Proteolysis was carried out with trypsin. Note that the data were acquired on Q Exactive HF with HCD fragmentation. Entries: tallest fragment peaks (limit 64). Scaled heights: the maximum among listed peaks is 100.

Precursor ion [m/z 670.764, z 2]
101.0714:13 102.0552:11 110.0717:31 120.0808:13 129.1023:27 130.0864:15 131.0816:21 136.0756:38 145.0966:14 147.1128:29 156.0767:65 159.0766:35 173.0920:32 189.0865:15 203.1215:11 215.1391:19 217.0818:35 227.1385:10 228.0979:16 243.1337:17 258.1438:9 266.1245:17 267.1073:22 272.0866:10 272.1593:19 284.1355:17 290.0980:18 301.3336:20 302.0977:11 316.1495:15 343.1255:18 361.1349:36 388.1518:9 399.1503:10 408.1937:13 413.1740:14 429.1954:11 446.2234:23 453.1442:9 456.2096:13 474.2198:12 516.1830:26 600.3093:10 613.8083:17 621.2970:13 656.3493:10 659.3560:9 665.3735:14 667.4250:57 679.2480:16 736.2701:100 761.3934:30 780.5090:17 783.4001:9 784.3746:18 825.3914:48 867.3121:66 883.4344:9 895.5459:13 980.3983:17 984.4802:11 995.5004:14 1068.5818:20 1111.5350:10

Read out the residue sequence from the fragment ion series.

The precursor's neutral mass is 1339.513 Da, given m/z 670.764 and charge 2+.

Beginning at water plus a proton (19.018), read the y ions from the C-terminus:
y1 156.0767: +137.0589 = H
y2 284.1355: +128.0588 = Q
y3 413.1740: +129.0385 = E
y4 516.1830: +103.0090 = C
y5 679.2480: +163.0650 = Y
y6 736.2701: +57.0221 = G
y7 867.3121: +131.0420 = M
y8 980.3983: +113.0862 = L/I
The whole peptide (MH+) lies 360.12 above the last y ion, matching an unresolved gap

The b ladder begins at 1.007 (a proton) and is read from the N-terminus:
b2 159.0766: +158.0693 = a gap, perhaps A + S, or G + T
b4 361.1349: +202.0583 = a gap, perhaps A + M, or C + V, or D + S
b5 474.2198: +113.0849 = L/I

These steps get as far as [gap 158.0693][gap 202.0583]LMGYCEQH, leaving the gaps open. Leu and Ile weigh the same, so both are written L.

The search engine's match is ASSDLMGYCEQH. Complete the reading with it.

Gap 158.0693 -> AS (158.069)
Gap 202.0583 -> SD (202.059)
The whole peptide comes to 1339.517 Da, against 1339.513 measured.

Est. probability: 99%
Fragment matches: 101.0714 is immonium Q, 102.0552 is immonium E, 110.0717 is immonium H, 131.0816 is a2, 136.0756 is immonium Y, 156.0767 is y1, 159.0766 is b2, 228.0979 is b3-H2O, 266.1245 is y2-H2O, 267.1073 is y2-NH3, 272.0866 is internal SSD-H2O, 284.1355 is y2, 290.0980 is internal SSD, 316.1495 is internal SDL, 343.1255 is b4-H2O, 361.1349 is b4, 413.1740 is y3, 446.2234 is a5, 453.1442 is internal GYCE, 456.2096 is b5-H2O, 474.2198 is b5, 516.1830 is y4, 679.2480 is y5, 736.2701 is y6, 867.3121 is y7, 980.3983 is y8